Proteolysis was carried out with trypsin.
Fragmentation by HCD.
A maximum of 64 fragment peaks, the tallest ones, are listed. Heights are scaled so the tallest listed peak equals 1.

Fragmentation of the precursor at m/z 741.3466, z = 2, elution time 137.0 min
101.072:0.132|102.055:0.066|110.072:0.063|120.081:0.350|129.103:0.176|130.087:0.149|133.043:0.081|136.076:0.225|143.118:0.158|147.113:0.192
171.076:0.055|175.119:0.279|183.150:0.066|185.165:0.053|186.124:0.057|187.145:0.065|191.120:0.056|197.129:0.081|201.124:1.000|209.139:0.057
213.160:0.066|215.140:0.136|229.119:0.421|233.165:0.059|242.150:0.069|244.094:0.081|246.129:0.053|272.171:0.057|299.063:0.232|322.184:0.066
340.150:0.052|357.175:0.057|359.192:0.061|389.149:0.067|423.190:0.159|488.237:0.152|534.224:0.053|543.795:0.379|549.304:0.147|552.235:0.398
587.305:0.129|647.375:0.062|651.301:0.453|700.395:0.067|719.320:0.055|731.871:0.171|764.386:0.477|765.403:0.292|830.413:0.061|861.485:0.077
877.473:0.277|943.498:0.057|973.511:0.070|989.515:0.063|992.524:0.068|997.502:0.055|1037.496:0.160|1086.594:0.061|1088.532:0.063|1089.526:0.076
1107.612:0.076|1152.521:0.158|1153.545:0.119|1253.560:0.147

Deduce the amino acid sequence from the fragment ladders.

The precursor's neutral mass is 1480.679 Da, given m/z 741.3466 and charge 2+.

y ions: C-terminus first, starting mass water plus a proton (19.018):
y1 147.113: +128.095 = K
y3 423.190: +276.077 = maybe E + M(+15.99); order not shown
y4 552.235: +129.045 = E
y5 651.301: +99.066 = V
y6 764.386: +113.085 = L/I
y7 877.473: +113.087 = L/I
y8 1037.496: +160.023 = C(+57.02)
y9 1152.521: +115.025 = D
y10 1253.560: +101.039 = T
Subtracting the last y ion from MH+: 228.13 = maybe D + L/I, or E + V; order not shown

Result: {228.13}TDC[Carbamidomethyl]LLVE{276.077}K, incomplete where a mass is shown. L stands for leucine or isoleucine, which have the same mass.

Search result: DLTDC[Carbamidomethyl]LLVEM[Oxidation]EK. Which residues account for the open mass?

228.13 Da is DL, whose residues add up to 228.111.
276.077 Da is M[Oxidation]E, whose residues add up to 276.078.
Calculated mass 1480.679 Da; observed 1480.679 Da.

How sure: secure, 99%
Peak identities:
| m/z | ion |
|---|---|
| 102.055 | Imm-E |
| 129.103 | y1-H2O |
| 130.087 | y1-NH3 |
| 133.043 | Imm-C(cam) |
| 147.113 | y1 |
| 185.165 | internal-LV-CO |
| 187.145 | internal-LT-CO |
| 197.129 | internal-LT-H2O |
| 201.124 | a2 |
| 213.160 | internal-LV |
| 215.140 | internal-LT |
| 229.119 | b2 |
| 359.192 | y3-CH4SO |
| 389.149 | internal-DC[Carbamidomethyl]L |
| 423.190 | y3 |
| 488.237 | y4-CH4SO |
| 534.224 | y4-H2O |
| 552.235 | y4 |
| 587.305 | y5-CH4SO |
| 651.301 | y5 |
| 764.386 | y6 |
| 877.473 | y7 |
| 1037.496 | y8 |
| 1088.532 | y9-CH4SO |
| 1089.526 | y9-CH4SO iso1 |
| 1152.521 | y9 |
| 1253.560 | y10 |